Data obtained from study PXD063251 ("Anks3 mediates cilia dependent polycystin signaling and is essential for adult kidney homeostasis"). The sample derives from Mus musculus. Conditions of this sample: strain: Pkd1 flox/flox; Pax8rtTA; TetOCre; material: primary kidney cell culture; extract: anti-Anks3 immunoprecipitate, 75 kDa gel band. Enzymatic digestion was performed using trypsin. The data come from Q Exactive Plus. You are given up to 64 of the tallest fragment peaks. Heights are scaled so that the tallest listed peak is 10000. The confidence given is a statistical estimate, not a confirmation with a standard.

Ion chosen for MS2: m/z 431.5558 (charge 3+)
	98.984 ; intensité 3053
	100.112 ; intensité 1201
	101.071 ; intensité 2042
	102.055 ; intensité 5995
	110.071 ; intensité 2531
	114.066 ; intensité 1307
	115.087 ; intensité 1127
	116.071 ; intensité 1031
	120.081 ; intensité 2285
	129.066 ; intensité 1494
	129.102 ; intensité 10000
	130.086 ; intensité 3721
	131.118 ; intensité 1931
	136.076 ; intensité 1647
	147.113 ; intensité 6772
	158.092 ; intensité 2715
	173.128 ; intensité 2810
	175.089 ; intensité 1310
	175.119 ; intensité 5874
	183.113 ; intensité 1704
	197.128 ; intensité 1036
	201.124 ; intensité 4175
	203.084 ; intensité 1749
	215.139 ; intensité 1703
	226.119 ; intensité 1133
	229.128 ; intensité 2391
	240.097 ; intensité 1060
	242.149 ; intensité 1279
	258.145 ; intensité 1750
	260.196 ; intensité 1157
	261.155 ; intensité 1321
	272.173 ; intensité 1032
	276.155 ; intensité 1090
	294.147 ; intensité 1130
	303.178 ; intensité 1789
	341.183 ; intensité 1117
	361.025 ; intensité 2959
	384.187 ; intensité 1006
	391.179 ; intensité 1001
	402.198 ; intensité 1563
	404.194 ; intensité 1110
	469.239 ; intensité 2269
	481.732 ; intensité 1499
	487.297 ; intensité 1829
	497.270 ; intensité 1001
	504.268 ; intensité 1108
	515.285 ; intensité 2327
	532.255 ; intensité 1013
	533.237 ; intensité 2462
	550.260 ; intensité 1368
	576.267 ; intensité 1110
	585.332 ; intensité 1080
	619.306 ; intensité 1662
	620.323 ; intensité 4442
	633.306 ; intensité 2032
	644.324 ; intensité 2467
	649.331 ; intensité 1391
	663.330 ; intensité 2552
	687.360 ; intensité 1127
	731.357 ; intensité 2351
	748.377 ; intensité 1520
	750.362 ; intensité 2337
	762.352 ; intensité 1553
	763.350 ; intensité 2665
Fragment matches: 147.113 y1 +K | 294.147 y2 +M[Oxidation] | 550.260 y4 +QQ | 649.331 y5 +V | 402.198 b4 | 515.285 b5 +L | 258.145 b5++ | 644.324 b6 +E | 129.102 y1-H2O | 130.086 y1-NH3 | 404.194 y3-H2O | 532.255 y4-H2O | 533.237 y4-NH3 | 585.332 y5-CH4SO | 183.113 b2-NH3 | 384.187 b4-H2O | 497.270 b5-H2O | 101.071 imm Q | 102.055 imm E
Likeliest peptide: KADSLEVQQM[Oxidation]K
Assignment confidence: 0.99
Also possible: none close
Modifications: oxidation on M10; Molecular formula: C53H93N15O20S; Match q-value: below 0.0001; Taxon: Mus musculus; Stretches of unproven order: K1-S4